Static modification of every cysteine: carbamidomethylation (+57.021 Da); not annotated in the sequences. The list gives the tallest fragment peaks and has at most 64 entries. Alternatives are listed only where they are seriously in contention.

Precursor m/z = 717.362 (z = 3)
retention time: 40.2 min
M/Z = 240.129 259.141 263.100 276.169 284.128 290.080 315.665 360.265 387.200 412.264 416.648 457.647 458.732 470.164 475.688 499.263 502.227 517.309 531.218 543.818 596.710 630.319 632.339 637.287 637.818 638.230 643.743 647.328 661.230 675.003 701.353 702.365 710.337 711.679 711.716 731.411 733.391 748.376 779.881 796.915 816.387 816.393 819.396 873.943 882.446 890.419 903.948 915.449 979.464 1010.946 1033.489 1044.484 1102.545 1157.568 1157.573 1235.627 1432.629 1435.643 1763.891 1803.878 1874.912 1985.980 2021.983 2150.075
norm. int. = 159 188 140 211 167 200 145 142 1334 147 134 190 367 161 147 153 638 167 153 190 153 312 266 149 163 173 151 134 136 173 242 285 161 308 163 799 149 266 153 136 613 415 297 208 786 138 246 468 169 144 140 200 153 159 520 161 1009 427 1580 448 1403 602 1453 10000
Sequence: KFAGIDVFDIEVDAKDPDR
Assignment confidence: 0.99
Elemental formula: C96H148N24O32; Share of listed intensity explained: 73%; Cleavages seen: 15 of 18; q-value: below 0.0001; Protein: NADP-dependent malic enzyme (CCNA_02704, A0A0H3CCV7); Residues: 100-118; Taxon: Caulobacter vibrioides; Order not shown by the fragments: F8-D9, P17-R19
Assignments:
- 259.141: b2-NH3
- 263.100: internal FD
- 276.169: b2
- 315.665: y5++
- 387.200: y3
- 502.227: y4
- 517.309: b5
- 630.319: y5
- 632.339: b6
- 701.353: y6
- 710.337: y12++
- 711.679: prec-NH3+++
- 731.411: b7
- 816.387: y7
- 873.943: y15++
- 882.446: b16++
- 915.449: y8
- 979.464: b18-H2O++
- 1044.484: y9
- 1157.573: y10
- 1235.627: b11
- 1763.891: b16
- 1803.878: y16
- 1874.912: y17
- 2021.983: y18
- 2150.075: prec

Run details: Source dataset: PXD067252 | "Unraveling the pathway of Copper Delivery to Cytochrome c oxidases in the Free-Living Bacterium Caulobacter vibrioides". This sample is of Caulobacter vibrioides NA1000 origin. The peptides result from digestion with trypsin. Run on timsTOF Pro.